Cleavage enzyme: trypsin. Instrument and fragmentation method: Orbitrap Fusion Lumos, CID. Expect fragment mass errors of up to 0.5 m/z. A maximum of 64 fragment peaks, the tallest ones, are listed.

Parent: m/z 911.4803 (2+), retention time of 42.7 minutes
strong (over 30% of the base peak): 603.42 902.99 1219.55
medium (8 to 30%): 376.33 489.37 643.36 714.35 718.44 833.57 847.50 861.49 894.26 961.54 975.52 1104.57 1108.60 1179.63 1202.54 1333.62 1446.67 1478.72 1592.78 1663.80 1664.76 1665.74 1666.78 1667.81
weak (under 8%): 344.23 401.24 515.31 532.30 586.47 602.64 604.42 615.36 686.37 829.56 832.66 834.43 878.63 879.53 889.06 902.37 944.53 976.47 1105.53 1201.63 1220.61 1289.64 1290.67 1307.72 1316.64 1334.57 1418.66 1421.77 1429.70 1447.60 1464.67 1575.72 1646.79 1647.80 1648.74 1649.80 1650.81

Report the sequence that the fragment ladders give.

Taking the precursor at m/z 911.4803 with its charge of 2+, we get a neutral mass of 1820.946 Da.

y ions, from the C-terminus, starting at water plus a proton (19.018):
y1 376.33: +357.31 = K(+229.16)
y2 489.37: +113.04 = L/I
y3 603.42: +114.05 = N
y4 718.44: +115.02 = D
y5 847.50: +129.06 = E
y6 961.54: +114.04 = N
y7 1108.60: +147.06 = F
y8 1179.63: +71.03 = A
y9 1307.72: +128.09 = Q
y10 1421.77: +114.05 = N
y11 1478.72: +56.95 = G
Beyond the last y ion, up to the whole peptide (MH+): 343.23 = N with the terminal +229.16

We read the b series from the N-terminus, starting from a proton (1.007):
b1 344.23: +343.22 = N with the terminal +229.16
b2 401.24: +57.01 = G
b3 515.31: +114.07 = N
b4 643.36: +128.05 = Q
b5 714.35: +70.99 = A
b6 861.49: +147.14 = F
b7 975.52: +114.03 = N
b8 1104.57: +129.05 = E
b9 1219.55: +114.98 = D
b10 1333.62: +114.07 = N
b11 1446.67: +113.05 = L/I
The whole peptide (MH+ - H2O) lies 357.27 above the last b ion, matching K(+229.16)

With a calculated mass of 1820.942 Da, [TMT6plex]-NGNQAFNEDNLK[TMT6plex] is the matched peptide. The steps do not tell L from I, so the letters chosen there are not shown by the ladders.

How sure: firm, 99%
Peak assignments: 344.23 b1; 376.33 y1; 401.24 b2; 489.37 y2; 515.31 b3; 586.47 y3-NH3; 603.42 y3; 604.42 y3 isotope; 615.36 a4; 643.36 b4; 686.37 a5; 714.35 b5; 718.44 y4; 829.56 y5-H2O; 847.50 y5; 861.49 b6; 944.53 y6-NH3; 961.54 y6; 975.52 b7; 976.47 b7 isotope; 1104.57 b8; 1105.53 b8 isotope; 1108.60 y7; 1179.63 y8; 1201.63 b9-H2O; 1202.54 b9-NH3; 1219.55 b9; 1220.61 b9 isotope; 1289.64 y9-H2O; 1290.67 y9-NH3; 1307.72 y9; 1316.64 b10-NH3; 1333.62 b10; 1334.57 b10 isotope; 1418.66 a11; 1421.77 y10; 1429.70 b11-NH3; 1446.67 b11; 1447.60 b11 isotope; 1478.72 y11